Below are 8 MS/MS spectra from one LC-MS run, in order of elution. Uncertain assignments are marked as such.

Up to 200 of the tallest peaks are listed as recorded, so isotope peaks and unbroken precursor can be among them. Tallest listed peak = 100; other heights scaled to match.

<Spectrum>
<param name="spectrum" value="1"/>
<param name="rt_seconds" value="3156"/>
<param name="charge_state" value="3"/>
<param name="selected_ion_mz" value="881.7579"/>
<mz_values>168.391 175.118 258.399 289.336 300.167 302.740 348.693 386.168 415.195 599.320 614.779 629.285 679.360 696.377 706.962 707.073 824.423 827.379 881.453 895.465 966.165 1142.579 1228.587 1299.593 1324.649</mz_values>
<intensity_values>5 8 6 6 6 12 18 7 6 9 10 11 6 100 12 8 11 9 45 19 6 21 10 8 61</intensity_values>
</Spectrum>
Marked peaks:
y1: 175.118
y5^2+: 300.167
y6^2+: 348.693
b6: 415.195
y5: 599.320
y6-NH3: 679.360
y6: 696.377
y7: 824.423
y8: 895.465
b18-H2O: 1299.593
y13: 1324.649
Sequence: ASAGGAGASAAAGSSATAPSSSAAQPPQAQR with an M+2 precursor - tentative, 60%; alternatively none of these - tentative, 40%

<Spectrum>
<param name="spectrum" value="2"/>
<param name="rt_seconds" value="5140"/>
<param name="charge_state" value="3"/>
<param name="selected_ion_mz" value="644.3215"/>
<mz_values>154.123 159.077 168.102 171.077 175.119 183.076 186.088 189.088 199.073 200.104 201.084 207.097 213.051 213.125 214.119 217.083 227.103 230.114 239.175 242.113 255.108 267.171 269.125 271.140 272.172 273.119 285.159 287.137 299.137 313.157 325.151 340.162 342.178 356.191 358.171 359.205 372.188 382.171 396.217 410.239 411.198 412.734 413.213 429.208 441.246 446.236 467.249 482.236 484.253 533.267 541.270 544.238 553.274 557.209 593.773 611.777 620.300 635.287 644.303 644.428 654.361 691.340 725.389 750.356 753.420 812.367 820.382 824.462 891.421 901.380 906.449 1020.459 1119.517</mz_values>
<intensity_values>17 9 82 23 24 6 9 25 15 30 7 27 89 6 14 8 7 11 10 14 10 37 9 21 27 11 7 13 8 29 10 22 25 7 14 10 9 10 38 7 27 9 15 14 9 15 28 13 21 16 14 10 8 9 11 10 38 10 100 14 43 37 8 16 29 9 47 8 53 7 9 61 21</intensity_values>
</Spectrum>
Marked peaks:
y2-H2O: 189.088
y2: 207.097
b3: 214.119
b4-NH3: 325.151
b4: 342.178
b5: 413.213
b6: 484.253
b7: 541.270
y8: 635.287
b8: 654.361
b9: 753.420
b10: 824.462
Sequence: AAAQAAGLVAGGSEAAAGTGAAST - good, 90%

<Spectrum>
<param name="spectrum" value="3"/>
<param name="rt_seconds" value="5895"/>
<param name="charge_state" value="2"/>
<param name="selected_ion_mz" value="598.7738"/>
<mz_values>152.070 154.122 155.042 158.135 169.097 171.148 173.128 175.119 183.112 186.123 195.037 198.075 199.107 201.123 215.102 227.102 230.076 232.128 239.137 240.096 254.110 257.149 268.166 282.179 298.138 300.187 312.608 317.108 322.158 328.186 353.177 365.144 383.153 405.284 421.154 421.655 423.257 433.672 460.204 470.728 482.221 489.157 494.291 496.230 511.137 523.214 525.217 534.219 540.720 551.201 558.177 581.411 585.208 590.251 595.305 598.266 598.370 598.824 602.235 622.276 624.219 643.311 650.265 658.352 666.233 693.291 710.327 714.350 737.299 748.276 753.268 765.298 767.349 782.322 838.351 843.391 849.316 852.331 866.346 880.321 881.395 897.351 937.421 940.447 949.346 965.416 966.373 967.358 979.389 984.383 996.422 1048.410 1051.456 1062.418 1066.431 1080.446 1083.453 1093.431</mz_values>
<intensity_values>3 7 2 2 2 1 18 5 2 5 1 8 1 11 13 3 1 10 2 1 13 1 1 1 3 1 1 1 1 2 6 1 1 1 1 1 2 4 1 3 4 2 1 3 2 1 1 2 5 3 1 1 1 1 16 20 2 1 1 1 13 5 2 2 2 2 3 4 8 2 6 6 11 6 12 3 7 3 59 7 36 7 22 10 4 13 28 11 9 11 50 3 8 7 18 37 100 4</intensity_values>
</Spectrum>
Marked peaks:
a2: 173.128
b2-H2O: 183.112
b2: 201.123
y2-NH3: 215.102
DN internal: 230.076
y2: 232.128
b3-H2O: 298.138
SDN internal: 317.108
E(+21.98)VN internal: 365.144
y4: 482.221
b6-NH3: 585.208
y5: 595.305
b6: 602.235
y6: 710.327
y7: 767.349
a8: 838.351
b8-NH3: 849.316
b8: 866.346
y8: 881.395
a9: 937.421
b9: 965.416
y9-NH3: 979.389
y9: 996.422
y10-NH3: 1066.431
y10: 1083.453
Sequence: ISDNGDIEVNV with a sodium ion in place of a proton (+21.982 Da) (unlocalised) - good, 90%

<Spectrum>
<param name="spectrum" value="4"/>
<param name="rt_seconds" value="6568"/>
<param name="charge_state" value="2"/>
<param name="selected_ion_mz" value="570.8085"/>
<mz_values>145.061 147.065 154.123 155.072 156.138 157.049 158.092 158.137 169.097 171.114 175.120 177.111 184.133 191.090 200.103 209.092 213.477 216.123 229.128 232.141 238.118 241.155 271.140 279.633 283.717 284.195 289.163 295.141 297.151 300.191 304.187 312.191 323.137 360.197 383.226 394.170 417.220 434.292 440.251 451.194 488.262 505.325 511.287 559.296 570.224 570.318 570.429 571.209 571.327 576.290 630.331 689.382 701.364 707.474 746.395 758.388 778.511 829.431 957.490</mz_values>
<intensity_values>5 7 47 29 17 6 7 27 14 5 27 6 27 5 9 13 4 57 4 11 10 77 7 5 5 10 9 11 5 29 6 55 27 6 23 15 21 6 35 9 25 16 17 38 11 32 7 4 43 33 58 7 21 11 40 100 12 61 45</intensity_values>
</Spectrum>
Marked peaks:
y1-NH3: 158.092
y1: 175.120
AAG internal: 200.103
y2: 232.141
y3: 289.163
y4: 360.197
y5: 417.220
y7: 630.331
y9: 758.388
y10: 829.431
Sequence: GPRAAGGRGAGGR with an M+1 precursor - firm, 99%

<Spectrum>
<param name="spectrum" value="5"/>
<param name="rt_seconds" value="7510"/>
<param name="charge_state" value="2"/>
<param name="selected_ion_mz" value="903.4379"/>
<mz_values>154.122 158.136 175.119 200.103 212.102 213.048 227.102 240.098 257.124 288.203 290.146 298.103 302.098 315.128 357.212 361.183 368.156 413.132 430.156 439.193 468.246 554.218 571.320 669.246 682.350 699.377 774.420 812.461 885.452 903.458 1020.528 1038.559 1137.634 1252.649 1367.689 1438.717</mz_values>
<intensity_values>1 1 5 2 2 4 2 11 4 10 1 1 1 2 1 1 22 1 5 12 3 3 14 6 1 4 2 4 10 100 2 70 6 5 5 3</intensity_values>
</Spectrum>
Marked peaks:
y1: 175.119
AQ internal: 200.103
a3: 212.102
PE internal: 227.102
b3: 240.098
y2: 290.146
ADD internal: 302.098
QAD internal: 315.128
y3: 361.183
b4: 368.156
QADD internal: 430.156
b5: 439.193
PELQ internal: 468.246
b6: 554.218
y5: 571.320
b7: 669.246
y6-NH3: 682.350
y6: 699.377
y7: 812.461
y9: 1038.559
y10: 1137.634
y11: 1252.649
y12: 1367.689
y13: 1438.717
Sequence: AN(-17.03)AQADDVPELQPLADR - tentative, 40%; alternatively ANAQ(-17.03)ADDVPELQPLADR - speculative, 30%; alternatively none of these - speculative, 30%
Same sequence; the site is what is uncertain.

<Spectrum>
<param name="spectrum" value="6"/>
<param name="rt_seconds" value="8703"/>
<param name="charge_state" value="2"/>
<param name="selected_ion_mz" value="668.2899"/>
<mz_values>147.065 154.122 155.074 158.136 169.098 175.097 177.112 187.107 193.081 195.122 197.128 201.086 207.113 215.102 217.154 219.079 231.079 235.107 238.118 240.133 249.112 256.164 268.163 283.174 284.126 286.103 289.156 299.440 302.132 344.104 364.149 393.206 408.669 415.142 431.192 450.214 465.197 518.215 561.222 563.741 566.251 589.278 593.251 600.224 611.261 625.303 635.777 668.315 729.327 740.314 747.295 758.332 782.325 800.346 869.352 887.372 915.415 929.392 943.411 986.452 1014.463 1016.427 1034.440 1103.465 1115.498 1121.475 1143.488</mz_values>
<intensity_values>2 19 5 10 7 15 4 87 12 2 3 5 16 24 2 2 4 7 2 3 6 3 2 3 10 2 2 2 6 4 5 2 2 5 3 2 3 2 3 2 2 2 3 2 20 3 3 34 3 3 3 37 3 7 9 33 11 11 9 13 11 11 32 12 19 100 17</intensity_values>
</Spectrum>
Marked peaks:
a2: 187.107
y2: 193.081
PV internal: 197.128
AE internal: 201.086
SF-CO internal: 207.113
b2: 215.102
SF internal: 235.107
PVA internal: 268.163
b3-H2O: 284.126
b3: 302.132
b4-H2O: 431.192
y6: 589.278
b5: 600.224
b6: 747.295
y8-H2O: 869.352
y8: 887.372
a8: 915.415
b8: 943.411
a9: 986.452
b9: 1014.463
y9-H2O: 1016.427
y9: 1034.440
y10-H2O: 1103.465
a10: 1115.498
y10: 1121.475
b10: 1143.488
Sequence: DVSFEFPVAESS and a sodium ion in place of a proton (+21.982 Da), position not fixed by the fragments - good, 90%

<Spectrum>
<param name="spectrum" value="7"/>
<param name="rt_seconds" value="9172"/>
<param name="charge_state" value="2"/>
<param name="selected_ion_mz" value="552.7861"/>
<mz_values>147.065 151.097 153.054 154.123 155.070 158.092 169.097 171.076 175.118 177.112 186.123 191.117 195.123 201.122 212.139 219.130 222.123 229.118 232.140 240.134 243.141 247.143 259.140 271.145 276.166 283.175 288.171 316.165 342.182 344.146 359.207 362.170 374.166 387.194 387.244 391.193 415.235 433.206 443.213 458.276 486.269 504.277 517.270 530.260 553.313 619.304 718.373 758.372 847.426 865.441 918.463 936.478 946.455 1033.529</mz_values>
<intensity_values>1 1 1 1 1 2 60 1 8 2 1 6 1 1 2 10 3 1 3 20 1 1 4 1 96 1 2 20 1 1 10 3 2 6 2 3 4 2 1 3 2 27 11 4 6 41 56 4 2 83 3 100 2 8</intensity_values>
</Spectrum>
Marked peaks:
y1-NH3: 158.092
b2: 169.097
y1: 175.118
DL-CO internal: 201.122
a3: 212.139
b3-H2O: 222.123
DL internal: 229.118
b3: 240.134
FV internal: 247.143
y2-NH3: 259.140
y2: 276.166
PAF internal: 316.165
DLD internal: 344.146
FVD internal: 362.170
y3-NH3: 374.166
y3: 391.193
PAFV internal: 415.235
AFVD internal: 433.206
VDLD internal: 443.213
a5: 458.276
b5: 486.269
y4: 504.277
y9^2+: 517.270
PAFVD internal: 530.260
y5: 619.304
y6: 718.373
y7-H2O: 847.426
y7: 865.441
y8-H2O: 918.463
y8: 936.478
y9: 1033.529
Sequence: APAFVDLDTR - firm, 99%

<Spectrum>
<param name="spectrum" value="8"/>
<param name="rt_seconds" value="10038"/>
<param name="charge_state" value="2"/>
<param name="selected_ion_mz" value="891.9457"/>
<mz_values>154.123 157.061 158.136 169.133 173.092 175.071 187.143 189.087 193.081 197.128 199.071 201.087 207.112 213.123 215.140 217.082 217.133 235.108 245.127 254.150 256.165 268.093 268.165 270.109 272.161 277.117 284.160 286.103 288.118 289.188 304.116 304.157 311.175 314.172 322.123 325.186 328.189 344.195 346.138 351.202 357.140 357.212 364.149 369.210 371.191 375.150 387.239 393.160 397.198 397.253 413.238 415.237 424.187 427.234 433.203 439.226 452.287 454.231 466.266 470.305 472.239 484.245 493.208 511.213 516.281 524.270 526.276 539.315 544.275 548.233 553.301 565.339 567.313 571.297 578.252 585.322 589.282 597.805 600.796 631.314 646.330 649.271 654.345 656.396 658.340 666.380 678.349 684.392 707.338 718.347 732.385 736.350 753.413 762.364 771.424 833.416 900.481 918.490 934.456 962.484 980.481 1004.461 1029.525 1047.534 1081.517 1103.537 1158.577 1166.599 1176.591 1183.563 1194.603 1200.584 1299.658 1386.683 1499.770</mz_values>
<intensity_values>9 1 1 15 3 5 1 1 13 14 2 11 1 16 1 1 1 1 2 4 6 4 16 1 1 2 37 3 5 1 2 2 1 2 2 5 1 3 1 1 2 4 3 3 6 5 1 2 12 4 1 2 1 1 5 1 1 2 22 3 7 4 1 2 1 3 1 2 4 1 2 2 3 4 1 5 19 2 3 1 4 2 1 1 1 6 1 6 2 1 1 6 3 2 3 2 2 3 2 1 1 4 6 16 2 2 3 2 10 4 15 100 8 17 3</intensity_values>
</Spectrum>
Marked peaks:
y2-H2O: 175.071
a2: 187.143
y2: 193.081
b2-H2O: 197.128
b2: 215.140
b3-H2O: 254.150
PVA internal: 268.165
AES-H2O internal: 270.109
b3: 272.161
AES internal: 288.118
y3-H2O: 304.116
y3: 322.123
FPV internal: 344.195
SFE-H2O internal: 346.138
TGK(+70.04) internal: 357.212
SFE internal: 364.149
GK(+70.04)D internal: 371.191
y4-H2O: 375.150
y4: 393.160
K(+70.04)DV internal: 413.238
FEF internal: 424.187
b4-H2O: 452.287
TGK(+70.04)D internal: 472.239
b9^2+: 524.270
b5-H2O: 567.313
b5: 585.322
y6: 589.282
b10^2+: 597.805
b11^2+: 646.330
a6: 656.396
b6-H2O: 666.380
b6: 684.392
y7: 736.350
b7-H2O: 753.413
b7: 771.424
b8-H2O: 900.481
b8: 918.490
b9-H2O: 1029.525
b9: 1047.534
a10: 1166.599
b10-H2O: 1176.591
b10: 1194.603
Sequence: LTGK(+70.04)DVSFEFPVAESS - good, 90%

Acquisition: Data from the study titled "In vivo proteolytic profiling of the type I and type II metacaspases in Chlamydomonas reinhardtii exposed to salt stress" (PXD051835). Organism of origin: Chlamydomonas reinhardtii. The protein sample was treated with trypsin for digestion. Spectra were acquired on Q Exactive HF.